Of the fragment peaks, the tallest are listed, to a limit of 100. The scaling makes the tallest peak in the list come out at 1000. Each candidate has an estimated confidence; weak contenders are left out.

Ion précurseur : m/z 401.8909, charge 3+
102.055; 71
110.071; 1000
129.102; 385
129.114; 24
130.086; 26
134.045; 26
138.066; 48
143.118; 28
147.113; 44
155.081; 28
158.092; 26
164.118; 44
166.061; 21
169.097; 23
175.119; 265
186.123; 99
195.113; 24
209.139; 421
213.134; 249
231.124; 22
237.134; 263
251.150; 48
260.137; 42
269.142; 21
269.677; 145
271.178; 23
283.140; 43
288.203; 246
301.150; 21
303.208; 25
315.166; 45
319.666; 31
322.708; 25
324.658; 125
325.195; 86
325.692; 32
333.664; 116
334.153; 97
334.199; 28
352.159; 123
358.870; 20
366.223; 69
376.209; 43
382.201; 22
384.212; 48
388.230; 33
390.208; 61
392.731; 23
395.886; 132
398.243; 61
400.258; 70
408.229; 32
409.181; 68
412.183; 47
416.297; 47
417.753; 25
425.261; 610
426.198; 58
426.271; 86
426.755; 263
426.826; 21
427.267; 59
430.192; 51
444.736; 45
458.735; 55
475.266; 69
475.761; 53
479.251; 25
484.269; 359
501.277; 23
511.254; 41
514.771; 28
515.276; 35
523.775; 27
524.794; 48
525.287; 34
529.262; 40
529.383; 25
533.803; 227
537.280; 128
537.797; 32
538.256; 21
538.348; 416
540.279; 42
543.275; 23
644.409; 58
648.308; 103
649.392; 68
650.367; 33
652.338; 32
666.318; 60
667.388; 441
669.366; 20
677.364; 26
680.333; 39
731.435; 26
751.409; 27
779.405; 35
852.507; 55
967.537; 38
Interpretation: HVDGKELHIR
Estimated confidence: confident
Calculated mass: 1202.6520 Da
Intensity explained: 76%
Measured neutral mass: 1202.651 Da
Order taken from the database: none
Fragment assignments:
102.055: E immonium
110.071: H immonium
129.114: R immonium
158.092: y1-NH3
175.119: y1
186.123: int GK
209.139: a2
213.134: y3^2
237.134: b2
251.150: int LH
260.137: b5-H2O^2
269.142: b5^2
269.677: y4^2
271.178: y2-NH3
288.203: y2
301.150: int DGK
315.166: int GKE
324.658: b6-H2O^2
325.195: y5-H2O^2
333.664: b6^2
334.153: b3-H2O
334.199: y5^2
352.159: b3
390.208: b7^2
395.886: precursor-H2O^3
398.243: y6^2
409.181: b4
417.753: y7-H2O^2
425.261: y3
426.755: y7^2
430.192: int DGKE
458.735: b8^2
475.266: y8-H2O^2
475.761: y8-NH3^2
484.269: y8^2
515.276: b9^2
524.794: y9-H2O^2
525.287: y9-NH3^2
533.803: y9^2
537.280: b5
538.348: y4
648.308: b6-H2O
650.367: y5-NH3
666.318: b6
667.388: y5
751.409: a7
779.405: b7
852.507: y7
967.537: y8
Apparently also in the isolation window: ASDILKR, 2+, precursor 401.74. Ions: y3 416.297, y4 529.383, y5 644.409, y6 731.435

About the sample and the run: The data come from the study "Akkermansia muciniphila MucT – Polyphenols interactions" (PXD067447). Sample origin: Akkermansia muciniphila ATCC BAA-835. Experimental condition: strain: MucT (ATCC BAA-835); material: cells; medium: basal medium; treatment: vehicle control; time: 21 h. Proteins were cut into peptides with trypsin. Instrument and fragmentation method: Orbitrap Exploris 480, HCD.